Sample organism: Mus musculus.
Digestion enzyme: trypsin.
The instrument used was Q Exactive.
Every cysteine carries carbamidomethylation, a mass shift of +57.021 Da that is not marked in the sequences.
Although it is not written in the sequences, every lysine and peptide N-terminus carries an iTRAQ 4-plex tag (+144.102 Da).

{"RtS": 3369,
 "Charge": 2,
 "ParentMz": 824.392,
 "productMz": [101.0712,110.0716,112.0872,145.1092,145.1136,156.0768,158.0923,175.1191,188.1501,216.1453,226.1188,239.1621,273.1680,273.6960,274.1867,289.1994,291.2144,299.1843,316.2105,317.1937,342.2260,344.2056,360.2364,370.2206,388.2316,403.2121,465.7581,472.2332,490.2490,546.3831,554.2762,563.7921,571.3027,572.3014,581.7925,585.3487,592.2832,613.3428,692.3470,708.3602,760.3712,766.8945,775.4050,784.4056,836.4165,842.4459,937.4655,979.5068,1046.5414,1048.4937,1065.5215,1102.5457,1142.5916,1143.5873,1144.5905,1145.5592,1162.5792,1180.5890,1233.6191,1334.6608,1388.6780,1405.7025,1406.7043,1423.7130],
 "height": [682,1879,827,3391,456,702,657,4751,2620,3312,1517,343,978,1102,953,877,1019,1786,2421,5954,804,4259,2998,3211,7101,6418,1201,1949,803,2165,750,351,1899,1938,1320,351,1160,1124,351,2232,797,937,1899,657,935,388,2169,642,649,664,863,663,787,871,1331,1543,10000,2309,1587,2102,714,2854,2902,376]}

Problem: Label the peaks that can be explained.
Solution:
| m/z | ion |
|---|---|
| 101.0712 | imm Q |
| 110.0716 | imm H |
| 112.0872 | imm R-NH3 |
| 145.1092 | whole tag |
| 158.0923 | y1-NH3 |
| 175.1191 | y1 |
| 188.1501 | a1 |
| 216.1453 | b1 |
| 226.1188 | int. PQ |
| 289.1994 | a2 |
| 299.1843 | b2-H2O |
| 317.1937 | b2 |
| 360.2364 | a3 |
| 370.2206 | b3-H2O |
| 388.2316 | b3 |
| 403.2121 | y3 |
| 472.2332 | y4-H3PO4 |
| 571.3027 | y5-H3PO4 |
| 581.7925 | y10-H3PO4++ |
| 585.3487 | a5 |
| 592.2832 | int. PQTQH |
| 613.3428 | b5 |
| 708.3602 | y6-H3PO4 |
| 775.4050 | precursor-H3PO4++ |
| 836.4165 | y7-H3PO4 |
| 842.4459 | b7 |
| 937.4655 | y8-H3PO4 |
| 979.5068 | b8 |
| 1065.5215 | y9-H3PO4 |
| 1162.5792 | y10-H3PO4 |
| 1233.6191 | y11-H3PO4 |
| 1334.6608 | y12-H3PO4 |

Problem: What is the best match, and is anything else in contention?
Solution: ATAPQTQHVS[Phospho]PMR [99%]

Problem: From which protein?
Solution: Elongation factor 1-delta (Eef1d, P57776), residues 124 to 136.